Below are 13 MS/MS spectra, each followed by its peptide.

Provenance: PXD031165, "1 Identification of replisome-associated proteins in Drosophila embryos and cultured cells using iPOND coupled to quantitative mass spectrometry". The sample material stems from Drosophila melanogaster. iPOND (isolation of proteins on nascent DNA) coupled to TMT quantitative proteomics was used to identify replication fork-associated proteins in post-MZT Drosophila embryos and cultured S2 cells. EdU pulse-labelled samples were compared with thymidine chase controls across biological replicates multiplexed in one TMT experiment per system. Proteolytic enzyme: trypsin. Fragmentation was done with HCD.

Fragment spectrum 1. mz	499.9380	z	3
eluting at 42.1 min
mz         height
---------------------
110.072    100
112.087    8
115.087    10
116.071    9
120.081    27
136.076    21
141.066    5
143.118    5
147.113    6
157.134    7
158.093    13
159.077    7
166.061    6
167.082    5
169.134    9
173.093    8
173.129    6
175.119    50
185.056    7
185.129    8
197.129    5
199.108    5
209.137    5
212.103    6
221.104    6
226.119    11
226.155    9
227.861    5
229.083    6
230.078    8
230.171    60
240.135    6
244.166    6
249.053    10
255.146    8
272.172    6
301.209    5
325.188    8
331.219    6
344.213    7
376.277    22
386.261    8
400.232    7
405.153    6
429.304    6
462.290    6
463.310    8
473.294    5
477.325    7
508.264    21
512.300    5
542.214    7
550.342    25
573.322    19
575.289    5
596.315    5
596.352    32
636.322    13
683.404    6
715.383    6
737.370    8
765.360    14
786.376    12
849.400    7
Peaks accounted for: cleaved tag at 230.171, b1 at 344.213, y1 at 376.277, y2 at 463.310, y3 at 550.342, b3 at 573.322, b5 at 849.400
First choice: [TMT6plex]-NTQM[Oxidation]EVSSK[TMT6plex] (prob. 90%)
Mods: a TMT 6/10/11-plex tag on the N-terminus, oxidation on M4 and a TMT 6/10/11-plex tag on K9
Elemental formula: C56[13C]8H110N14[15N]2O22S
Protein: EG:100G10.7 protein (Spg7, O76867)
Neutral mass: 1496.792 Da

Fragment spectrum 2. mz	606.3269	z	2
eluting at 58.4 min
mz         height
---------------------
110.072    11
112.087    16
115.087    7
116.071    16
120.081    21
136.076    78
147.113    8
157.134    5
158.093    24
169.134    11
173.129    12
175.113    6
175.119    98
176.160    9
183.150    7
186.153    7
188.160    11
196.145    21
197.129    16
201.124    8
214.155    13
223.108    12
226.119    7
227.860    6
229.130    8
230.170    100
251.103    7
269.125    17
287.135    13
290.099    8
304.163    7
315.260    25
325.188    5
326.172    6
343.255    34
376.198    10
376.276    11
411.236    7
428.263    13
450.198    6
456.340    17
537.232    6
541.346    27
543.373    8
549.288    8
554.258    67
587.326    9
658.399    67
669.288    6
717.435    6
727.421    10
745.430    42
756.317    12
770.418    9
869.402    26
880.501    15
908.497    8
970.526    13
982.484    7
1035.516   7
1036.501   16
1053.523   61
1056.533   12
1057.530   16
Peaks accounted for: imm R-NH3 at 112.087, imm Y at 136.076, y1-NH3 at 158.093, internal LS-CO at 173.129, y1 at 175.119, internal LS at 201.124, internal SY-CO at 223.108, cleaved tag at 230.170, internal SY at 251.103, y2-NH3 at 287.135, internal SDS at 290.099, y2 at 304.163, a1 at 315.260, b1 at 343.255, y3-NH3 at 450.198, b2 at 456.340, y4-NH3 at 537.232, b3 at 543.373, y4 at 554.258, b4 at 658.399, y5 at 669.288, a5 at 717.435, b5-H2O at 727.421, b5 at 745.430, y6 at 756.317, y7 at 869.402, a6 at 880.501, b6 at 908.497
First choice: [TMT6plex]-ILSDSYER (prob. 99%)
Mods: a TMT 6/10/11-plex tag on the N-terminus
Elemental formula: C50[13C]4H87N12[15N]O18
Protein: ATP-dependent zinc metalloprotease YME1L (YME1L, F3YDF1)
Neutral mass: 1210.639 Da

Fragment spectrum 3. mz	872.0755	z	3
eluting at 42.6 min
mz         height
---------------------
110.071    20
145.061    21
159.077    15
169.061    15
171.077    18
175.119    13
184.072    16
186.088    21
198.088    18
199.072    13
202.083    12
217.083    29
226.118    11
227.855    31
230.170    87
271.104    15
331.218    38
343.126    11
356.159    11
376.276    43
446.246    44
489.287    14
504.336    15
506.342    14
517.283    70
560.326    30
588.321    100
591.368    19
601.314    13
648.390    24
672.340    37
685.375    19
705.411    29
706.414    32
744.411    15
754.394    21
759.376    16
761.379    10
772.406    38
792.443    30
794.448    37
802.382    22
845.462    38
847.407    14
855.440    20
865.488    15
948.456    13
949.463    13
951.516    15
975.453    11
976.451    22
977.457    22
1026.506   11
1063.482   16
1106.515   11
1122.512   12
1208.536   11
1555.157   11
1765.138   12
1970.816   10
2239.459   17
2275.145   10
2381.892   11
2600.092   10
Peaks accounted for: internal GSG-H2O at 184.072, internal GGA at 186.088, internal GSG at 202.083, cleaved tag at 230.170, b1 at 331.218, y1 at 376.276, y3 at 504.336, y4 at 591.368, y5 at 648.390, b4 at 672.340, y6 at 705.411, b5 at 759.376, y7 at 792.443, y8-H2O at 845.462, b7 at 975.453
First choice: [TMT6plex]-TPEDSSESGSGSEGGASASGGSGAK[TMT6plex] (prob. 90%)
Mods: a TMT 6/10/11-plex tag on the N-terminus and a TMT 6/10/11-plex tag on K25
Elemental formula: C97[13C]8H170N28[15N]2O47
Protein: Caseinolytic protease chaperone subunit, isoform C (ClpX, A0A0B4LID7)
Neutral mass: 2613.205 Da

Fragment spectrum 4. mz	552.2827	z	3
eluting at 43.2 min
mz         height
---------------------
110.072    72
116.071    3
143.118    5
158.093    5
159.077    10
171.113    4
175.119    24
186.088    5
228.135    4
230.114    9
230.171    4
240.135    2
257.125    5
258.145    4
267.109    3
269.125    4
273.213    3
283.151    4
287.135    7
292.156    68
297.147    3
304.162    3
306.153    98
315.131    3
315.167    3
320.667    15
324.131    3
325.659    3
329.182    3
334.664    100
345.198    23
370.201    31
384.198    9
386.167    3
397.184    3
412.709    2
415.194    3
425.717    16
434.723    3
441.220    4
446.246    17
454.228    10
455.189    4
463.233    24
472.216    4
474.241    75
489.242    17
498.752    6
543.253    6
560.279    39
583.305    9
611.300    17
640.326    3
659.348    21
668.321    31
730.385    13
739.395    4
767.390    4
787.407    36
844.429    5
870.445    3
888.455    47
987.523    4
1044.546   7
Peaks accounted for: imm H at 110.072, internal AV-CO at 143.118, y1-NH3 at 158.093, internal TG at 159.077, internal AV at 171.113, y1 at 175.119, internal GQ at 186.088, internal GAV at 228.135, internal TGA at 230.114, cleaved tag at 230.171, internal GVT-H2O at 240.135, internal AGQ at 257.125, internal GVT at 258.145, internal EH at 267.109, y2-NH3 at 287.135, b3-H2O++ at 297.147, y2 at 304.162, b3++ at 306.153, internal GQE at 315.131, internal GVTG at 315.167, internal EHG at 324.131, b4-H2O++ at 325.659, internal VTGA at 329.182, b4++ at 334.664, b1 at 345.198, b5++ at 384.198, internal AGQE at 386.167, y3-NH3 at 415.194, b6-H2O++ at 425.717, b6++ at 434.723, a2 at 446.246, b7-H2O++ at 454.228, b7++ at 463.233, y4-NH3 at 472.216, b2 at 474.241, y4 at 489.242, b8++ at 498.752, y5-NH3 at 543.253, y5 at 560.279, a3 at 583.305, b3 at 611.300, a4 at 640.326, y6 at 659.348, b4 at 668.321, y7 at 730.385, a5 at 739.395, b5 at 767.390, y8 at 787.407, y9-H2O at 870.445, y9 at 888.455, y10 at 987.523, y11 at 1044.546
First choice: [TMT6plex]-DEHGVTGAVAGQER (prob. 99%)
Mods: a TMT 6/10/11-plex tag on the N-terminus
Elemental formula: C65[13C]4H112N21[15N]O25
Protein: Zinc finger 30C (zf30C, O44122)
Neutral mass: 1653.826 Da

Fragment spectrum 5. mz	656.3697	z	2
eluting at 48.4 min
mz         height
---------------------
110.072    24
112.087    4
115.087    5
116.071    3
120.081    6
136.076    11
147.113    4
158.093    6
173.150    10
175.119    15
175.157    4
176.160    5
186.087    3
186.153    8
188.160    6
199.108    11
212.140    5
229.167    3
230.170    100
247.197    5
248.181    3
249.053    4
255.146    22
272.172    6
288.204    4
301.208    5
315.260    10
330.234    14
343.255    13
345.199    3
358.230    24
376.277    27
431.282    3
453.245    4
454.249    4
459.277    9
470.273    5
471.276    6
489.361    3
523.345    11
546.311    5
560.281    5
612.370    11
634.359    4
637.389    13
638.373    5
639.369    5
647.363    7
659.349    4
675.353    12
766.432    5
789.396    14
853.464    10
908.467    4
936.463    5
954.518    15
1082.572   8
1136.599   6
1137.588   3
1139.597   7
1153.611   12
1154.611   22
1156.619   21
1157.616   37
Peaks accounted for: imm F at 120.081, cleaved tag at 230.170, a1 at 330.234, b1 at 358.230, y1 at 376.277, a2 at 431.282, b2 at 459.277, y2 at 523.345, b3 at 546.311, y3 at 637.389, precursor-H2O++ at 647.363, b4 at 675.353, y4 at 766.432, b5 at 789.396, y5 at 853.464, a6 at 908.467, b6 at 936.463, y6 at 954.518
First choice: [TMT6plex]-QTSENFK[TMT6plex] (prob. 99%)
Mods: a TMT 6/10/11-plex tag on the N-terminus and a TMT 6/10/11-plex tag on K7
Elemental formula: C52[13C]8H96N12[15N]2O18
Protein: Bonus, isoform C (bon, A0A0B4KGE5)
Neutral mass: 1310.725 Da

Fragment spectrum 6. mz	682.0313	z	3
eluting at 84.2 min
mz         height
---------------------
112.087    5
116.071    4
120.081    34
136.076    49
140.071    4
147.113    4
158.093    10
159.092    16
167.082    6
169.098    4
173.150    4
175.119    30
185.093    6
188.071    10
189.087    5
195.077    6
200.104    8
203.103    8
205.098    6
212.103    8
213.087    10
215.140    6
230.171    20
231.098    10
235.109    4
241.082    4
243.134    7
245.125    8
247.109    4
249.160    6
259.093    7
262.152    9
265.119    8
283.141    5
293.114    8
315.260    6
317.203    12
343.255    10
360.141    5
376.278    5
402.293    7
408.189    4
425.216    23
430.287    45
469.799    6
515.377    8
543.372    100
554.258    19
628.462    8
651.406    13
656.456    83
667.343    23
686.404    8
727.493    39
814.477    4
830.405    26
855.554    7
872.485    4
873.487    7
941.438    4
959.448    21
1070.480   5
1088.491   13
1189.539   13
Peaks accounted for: imm R-NH3 at 112.087, imm Y at 136.076, y1-NH3 at 158.093, y1 at 175.119, internal AQ at 200.104, internal TE-CO at 203.103, internal TE-H2O at 213.087, internal IE-CO at 215.140, cleaved tag at 230.171, internal TE at 231.098, internal EE-H2O at 241.082, internal IE at 243.134, y2-NH3 at 245.125, internal EE at 259.093, y2 at 262.152, internal EY-CO at 265.119, internal EY at 293.114, b1 at 317.203, internal TEE at 360.141, a2 at 402.293, y3-NH3 at 408.189, y3 at 425.216, b2 at 430.287, a3 at 515.377, b3 at 543.372, y4 at 554.258, a4 at 628.462, b4 at 656.456, y5 at 667.343, b5 at 727.493, y6 at 830.405, b6 at 855.554, y7-H2O at 941.438, y7 at 959.448, y8-H2O at 1070.480, y8 at 1088.491, y9 at 1189.539
First choice: [TMT6plex]-SLLLAQTEEYIEYSR (prob. 99%)
Mods: a TMT 6/10/11-plex tag on the N-terminus
Elemental formula: C89[13C]4H147N20[15N]O30
Protein: Pre-mRNA-splicing factor Slu7 (Slu7, Q9VAQ7)
Neutral mass: 2043.072 Da

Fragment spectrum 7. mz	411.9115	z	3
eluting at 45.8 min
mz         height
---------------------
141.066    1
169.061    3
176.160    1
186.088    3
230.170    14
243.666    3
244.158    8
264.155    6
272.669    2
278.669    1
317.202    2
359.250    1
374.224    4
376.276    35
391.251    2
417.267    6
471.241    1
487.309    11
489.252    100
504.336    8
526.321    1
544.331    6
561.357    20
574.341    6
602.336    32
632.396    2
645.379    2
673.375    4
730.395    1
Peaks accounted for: internal GQ at 186.088, cleaved tag at 230.170, y2-NH3++ at 244.158, y3-NH3++ at 272.669, b1 at 317.202, y1-NH3 at 359.250, b2 at 374.224, y1 at 376.276, b3-H2O at 471.241, y2-NH3 at 487.309, b3 at 489.252, y2 at 504.336, y3-NH3 at 544.331, y3 at 561.357, a4 at 574.341, b4 at 602.336, y4 at 632.396, a5 at 645.379, b5 at 673.375, b6 at 730.395
First choice: [TMT6plex]-SGDLAGQK[TMT6plex] (prob. 99%)
Mods: a TMT 6/10/11-plex tag on the N-terminus and a TMT 6/10/11-plex tag on K8
Elemental formula: C47[13C]8H94N12[15N]2O17
Protein: dihydrolipoyllysine-residue acetyltransferase (Dlat, Q9VM14)
Neutral mass: 1232.713 Da

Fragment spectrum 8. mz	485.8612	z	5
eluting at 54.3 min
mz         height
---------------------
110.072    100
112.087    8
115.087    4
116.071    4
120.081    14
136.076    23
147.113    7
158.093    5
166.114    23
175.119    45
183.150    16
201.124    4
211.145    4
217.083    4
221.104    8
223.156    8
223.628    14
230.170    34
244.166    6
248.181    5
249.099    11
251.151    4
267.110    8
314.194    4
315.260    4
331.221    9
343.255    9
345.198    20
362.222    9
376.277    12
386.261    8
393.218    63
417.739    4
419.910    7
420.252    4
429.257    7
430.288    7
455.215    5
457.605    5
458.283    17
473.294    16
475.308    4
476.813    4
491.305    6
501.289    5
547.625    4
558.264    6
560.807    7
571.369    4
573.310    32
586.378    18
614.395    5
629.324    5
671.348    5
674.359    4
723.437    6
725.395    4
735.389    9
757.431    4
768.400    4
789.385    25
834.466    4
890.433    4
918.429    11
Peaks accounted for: imm H at 110.072, imm R-NH3 at 112.087, y1-NH3 at 158.093, y2++ at 166.114, y1 at 175.119, internal PI-CO at 183.150, internal PI at 211.145, internal DT at 217.083, internal HI-CO at 223.156, y3++ at 223.628, cleaved tag at 230.170, internal EH-H2O at 249.099, internal HI at 251.151, internal EH at 267.110, y2-NH3 at 314.194, y2 at 331.221, b1 at 345.198, y6++ at 393.218, y8+++ at 419.910, a2 at 430.288, internal DPIE at 455.215, y9+++ at 457.605, b2 at 458.283, internal K[TMT6plex]D at 473.294, b10+++ at 547.625, y4-NH3 at 558.264, b3 at 573.310, internal IK[TMT6plex]D at 586.378, y5-NH3 at 671.348, b4 at 674.359, internal HIK[TMT6plex]D at 723.437, y6-NH3 at 768.400, b5 at 789.385, a6 at 890.433, b6 at 918.429
First choice: [TMT6plex]-DLDTDEHIK[TMT6plex]DPIEDRR (prob. 99%)
Mods: a TMT 6/10/11-plex tag on the N-terminus and a TMT 6/10/11-plex tag on K9
Elemental formula: C97[13C]8H171N27[15N]2O36
Neutral mass: 2424.270 Da

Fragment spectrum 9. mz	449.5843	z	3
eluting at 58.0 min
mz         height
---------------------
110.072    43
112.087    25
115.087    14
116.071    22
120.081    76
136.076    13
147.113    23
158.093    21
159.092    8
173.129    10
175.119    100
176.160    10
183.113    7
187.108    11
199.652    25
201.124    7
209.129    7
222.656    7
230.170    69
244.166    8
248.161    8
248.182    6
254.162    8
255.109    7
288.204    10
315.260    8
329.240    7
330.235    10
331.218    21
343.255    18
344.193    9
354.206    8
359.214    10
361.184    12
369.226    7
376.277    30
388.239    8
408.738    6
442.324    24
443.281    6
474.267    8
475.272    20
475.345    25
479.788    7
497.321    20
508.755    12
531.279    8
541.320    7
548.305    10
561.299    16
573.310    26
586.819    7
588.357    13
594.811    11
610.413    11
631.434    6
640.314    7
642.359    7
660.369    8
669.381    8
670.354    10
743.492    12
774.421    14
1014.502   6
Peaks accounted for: imm R-NH3 at 112.087, y1-NH3 at 158.093, imm W at 159.092, y1 at 175.119, cleaved tag at 230.170, b3++ at 344.193, y3 at 361.184, y7++ at 408.738, y4 at 474.267, b2 at 531.279, y5 at 561.299, b8++ at 586.819, y6-H2O at 642.359, y6 at 660.369, b3-NH3 at 670.354
First choice: [TMT6plex]-WDRVSIADR (prob. 99%)
Mods: a TMT 6/10/11-plex tag on the N-terminus
Elemental formula: C56[13C]4H96N17[15N]O17
Protein: Multifunctional fusion protein (P5CDh1, Q8T3P0)
Neutral mass: 1345.731 Da

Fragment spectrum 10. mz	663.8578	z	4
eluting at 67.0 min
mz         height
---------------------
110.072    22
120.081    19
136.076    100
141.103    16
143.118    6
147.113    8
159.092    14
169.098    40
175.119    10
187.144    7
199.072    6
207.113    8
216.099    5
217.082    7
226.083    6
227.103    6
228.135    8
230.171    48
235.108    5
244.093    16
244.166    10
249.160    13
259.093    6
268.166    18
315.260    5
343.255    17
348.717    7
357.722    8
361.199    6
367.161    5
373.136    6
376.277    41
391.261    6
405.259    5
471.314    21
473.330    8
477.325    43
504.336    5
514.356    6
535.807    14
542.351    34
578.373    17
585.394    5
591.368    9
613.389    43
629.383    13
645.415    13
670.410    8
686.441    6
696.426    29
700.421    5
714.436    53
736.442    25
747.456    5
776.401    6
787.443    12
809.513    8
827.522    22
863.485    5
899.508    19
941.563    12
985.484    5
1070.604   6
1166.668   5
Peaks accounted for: imm Y at 136.076, internal PA-CO at 141.103, internal PA at 169.098, internal SE-H2O at 199.072, internal YA-CO at 207.113, internal NE-CO at 216.099, internal SE at 217.082, internal NE-H2O at 226.083, internal EP at 227.103, internal LN at 228.135, cleaved tag at 230.171, internal YA at 235.108, internal NE at 244.093, internal EE at 259.093, internal PAV at 268.166, a1 at 315.260, b1 at 343.255, internal NEE at 373.136, y1 at 376.277, b2 at 471.314, y2 at 477.325, a3 at 514.356, b3 at 542.351, y3 at 578.373, a4 at 585.394, b4 at 613.389, a5 at 686.441, b5-H2O at 696.426, b5 at 714.436, y5 at 736.442, b6-H2O at 809.513, b6 at 827.522, y6 at 899.508, b7 at 941.563, b8 at 1070.604, y9 at 1166.668
First choice: [TMT6plex]-LQAATLNEEASEPAVYASTTK[TMT6plex] (prob. 99%)
Mods: a TMT 6/10/11-plex tag on the N-terminus and a TMT 6/10/11-plex tag on K21
Elemental formula: C110[13C]8H192N26[15N]2O40
Neutral mass: 2651.402 Da

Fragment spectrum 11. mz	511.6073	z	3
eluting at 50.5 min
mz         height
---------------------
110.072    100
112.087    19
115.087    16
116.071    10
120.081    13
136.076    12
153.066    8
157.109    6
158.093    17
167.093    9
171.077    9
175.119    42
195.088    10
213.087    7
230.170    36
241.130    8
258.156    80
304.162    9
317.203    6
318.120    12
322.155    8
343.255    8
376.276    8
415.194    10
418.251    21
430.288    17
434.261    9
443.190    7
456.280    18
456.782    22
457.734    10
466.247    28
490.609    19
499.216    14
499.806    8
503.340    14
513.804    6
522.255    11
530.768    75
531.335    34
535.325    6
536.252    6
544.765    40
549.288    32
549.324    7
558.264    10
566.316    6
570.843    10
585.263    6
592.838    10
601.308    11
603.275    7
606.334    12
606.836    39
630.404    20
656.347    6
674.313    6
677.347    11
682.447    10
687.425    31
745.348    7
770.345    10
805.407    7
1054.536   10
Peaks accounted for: imm R-NH3 at 112.087, y2-NH3++ at 153.066, y1-H2O at 157.109, y1-NH3 at 158.093, y1 at 175.119, cleaved tag at 230.170, y2-CH4SO at 258.156, y2 at 322.155, b1 at 343.255, b2 at 430.288, b6++ at 456.280, y5-CH4SO at 558.264, b9++ at 606.334, b4-NH3 at 682.447, y7-CH4SO at 770.345
First choice: [TMT6plex]-LSLRPDNADM[Oxidation]R (prob. 90%)
Mods: a TMT 6/10/11-plex tag on the N-terminus and oxidation on M10
Elemental formula: C60[13C]4H110N19[15N]O21S
Protein: GH24245p (Dmel\CG4610, Q9W245)
Neutral mass: 1531.800 Da

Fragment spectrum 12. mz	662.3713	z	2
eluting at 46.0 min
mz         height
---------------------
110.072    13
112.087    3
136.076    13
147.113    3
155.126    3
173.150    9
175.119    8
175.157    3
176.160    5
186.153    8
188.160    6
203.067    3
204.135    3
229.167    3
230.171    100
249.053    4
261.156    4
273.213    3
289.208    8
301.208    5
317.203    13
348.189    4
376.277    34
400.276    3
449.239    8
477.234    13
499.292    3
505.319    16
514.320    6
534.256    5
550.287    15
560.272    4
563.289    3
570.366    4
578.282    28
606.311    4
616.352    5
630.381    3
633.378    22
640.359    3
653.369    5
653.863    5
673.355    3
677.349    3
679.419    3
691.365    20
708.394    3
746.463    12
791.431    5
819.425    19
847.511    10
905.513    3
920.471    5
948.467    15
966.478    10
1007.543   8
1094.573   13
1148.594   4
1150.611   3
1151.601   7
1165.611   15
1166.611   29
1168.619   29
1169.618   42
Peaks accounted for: cleaved tag at 230.171, a1 at 289.208, b1 at 317.203, y1 at 376.277, a2 at 449.239, b2 at 477.234, y2 at 505.319, a3 at 550.287, b3-H2O at 560.272, b3 at 578.282, y3-NH3 at 616.352, y3 at 633.378, precursor-H2O++ at 653.369, precursor-NH3++ at 653.863, b4-H2O at 673.355, b4 at 691.365, y4 at 746.463, a5 at 791.431, b5 at 819.425, y5 at 847.511, a6 at 920.471, b6 at 948.467, y6 at 1007.543
First choice: [TMT6plex]-SC[Carbamidomethyl]TIQEK[TMT6plex] (prob. 99%)
Mods: a TMT 6/10/11-plex tag on the N-terminus, carbamidomethylation on C2 and a TMT 6/10/11-plex tag on K7
Elemental formula: C50[13C]8H100N12[15N]2O18S
Protein: PHD finger-like domain-containing protein 5A (Phf5a, Q9VMC8)
Neutral mass: 1322.728 Da

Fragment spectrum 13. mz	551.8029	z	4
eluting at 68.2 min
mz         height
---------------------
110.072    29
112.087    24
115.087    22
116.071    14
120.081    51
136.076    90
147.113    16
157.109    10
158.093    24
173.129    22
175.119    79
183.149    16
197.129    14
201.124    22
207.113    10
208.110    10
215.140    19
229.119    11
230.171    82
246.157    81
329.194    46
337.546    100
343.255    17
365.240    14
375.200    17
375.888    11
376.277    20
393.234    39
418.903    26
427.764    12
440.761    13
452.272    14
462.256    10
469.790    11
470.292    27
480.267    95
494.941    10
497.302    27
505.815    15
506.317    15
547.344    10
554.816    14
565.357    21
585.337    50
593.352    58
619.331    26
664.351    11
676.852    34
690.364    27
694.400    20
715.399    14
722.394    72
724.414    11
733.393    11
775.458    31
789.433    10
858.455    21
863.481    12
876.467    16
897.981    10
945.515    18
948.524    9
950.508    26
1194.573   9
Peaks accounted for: imm R-NH3 at 112.087, imm Y at 136.076, y1-H2O at 157.109, y1-NH3 at 158.093, internal SL-CO at 173.129, y1 at 175.119, internal SL at 201.124, internal ID at 229.119, cleaved tag at 230.171, y2 at 246.157, y8+++ at 337.546, a1 at 365.240, y3 at 375.200, y9+++ at 375.888, b1 at 393.234, y10+++ at 418.903, y7-NH3++ at 440.761, a2 at 452.272, b2-H2O at 462.256, b2 at 480.267, y12+++ at 494.941, y8-NH3++ at 497.302, y8++ at 505.815, y8++ iso1 at 506.317, y9-NH3++ at 554.816, a3 at 565.357, y5 at 585.337, b3 at 593.352, y10-NH3++ at 619.331, y11-NH3++ at 676.852, a4 at 694.400, b4 at 722.394, y6-NH3 at 724.414, y12-NH3++ at 733.393, y15-NH3++ at 897.981, b6 at 950.508, b8 at 1194.573
First choice: [TMT6plex]-YSLEIDEDLRRPLEAR (prob. 99%)
Mods: a TMT 6/10/11-plex tag on the N-terminus
Elemental formula: C93[13C]4H159N26[15N]O31
Neutral mass: 2203.182 Da